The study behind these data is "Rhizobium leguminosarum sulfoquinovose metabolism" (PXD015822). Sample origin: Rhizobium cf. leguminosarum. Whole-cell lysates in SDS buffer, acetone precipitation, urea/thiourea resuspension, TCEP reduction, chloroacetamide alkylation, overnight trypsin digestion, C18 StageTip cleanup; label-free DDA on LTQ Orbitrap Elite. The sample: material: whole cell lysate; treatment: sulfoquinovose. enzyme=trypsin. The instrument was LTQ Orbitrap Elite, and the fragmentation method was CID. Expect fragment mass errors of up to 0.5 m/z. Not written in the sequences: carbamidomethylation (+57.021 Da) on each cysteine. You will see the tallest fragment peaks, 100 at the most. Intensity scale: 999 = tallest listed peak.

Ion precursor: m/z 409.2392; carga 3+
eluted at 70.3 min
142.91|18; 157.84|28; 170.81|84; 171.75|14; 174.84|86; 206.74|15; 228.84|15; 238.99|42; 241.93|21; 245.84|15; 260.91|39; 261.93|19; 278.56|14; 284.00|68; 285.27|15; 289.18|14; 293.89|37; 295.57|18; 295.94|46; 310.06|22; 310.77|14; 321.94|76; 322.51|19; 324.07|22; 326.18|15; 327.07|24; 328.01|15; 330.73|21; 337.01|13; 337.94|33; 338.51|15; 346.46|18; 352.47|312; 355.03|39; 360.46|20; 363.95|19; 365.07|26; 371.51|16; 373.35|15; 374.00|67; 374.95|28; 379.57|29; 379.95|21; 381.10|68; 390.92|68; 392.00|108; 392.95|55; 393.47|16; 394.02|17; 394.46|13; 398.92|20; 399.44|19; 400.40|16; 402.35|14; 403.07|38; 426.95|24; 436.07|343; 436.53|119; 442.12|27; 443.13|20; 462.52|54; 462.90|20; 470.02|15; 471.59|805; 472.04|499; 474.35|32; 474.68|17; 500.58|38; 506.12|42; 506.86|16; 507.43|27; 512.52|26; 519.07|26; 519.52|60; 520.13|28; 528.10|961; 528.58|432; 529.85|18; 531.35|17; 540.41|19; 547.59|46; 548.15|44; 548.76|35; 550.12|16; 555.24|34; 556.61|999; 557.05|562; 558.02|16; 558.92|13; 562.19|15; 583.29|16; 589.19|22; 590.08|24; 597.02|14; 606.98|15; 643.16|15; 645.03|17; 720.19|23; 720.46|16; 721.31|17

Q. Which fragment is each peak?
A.
157.84 → y1-NH3
170.81 → b2
174.84 → y1
284.00 → b3
321.94 → y5(2+)
352.47 → y9(3+)
355.03 → b4
360.46 → b7(2+)
379.57 → y6(2+)
436.07 → y7(2+)
471.59 → y8(2+)
506.12 → y4
528.10 → y9(2+)
556.61 → y10(2+)
720.19 → b7

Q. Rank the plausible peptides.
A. LGIAIDHIFAR
Confidence: 0.99
Lower-ranked matches: -

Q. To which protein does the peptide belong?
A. Endonuclease (A4A59_25915, A0A154IF28, Rhizobium leguminosarum), residues 270 to 280; it is shared, with other genes numbering 16.

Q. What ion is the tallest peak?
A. The peak at m/z 556.61 belongs to y10(2+), i.e. the last 10 residues (GIAIDHIFAR), charge 2+.

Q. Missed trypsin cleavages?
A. No.

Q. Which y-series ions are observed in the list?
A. y1, y4, y5, y6, y7, y8, y9 and y10.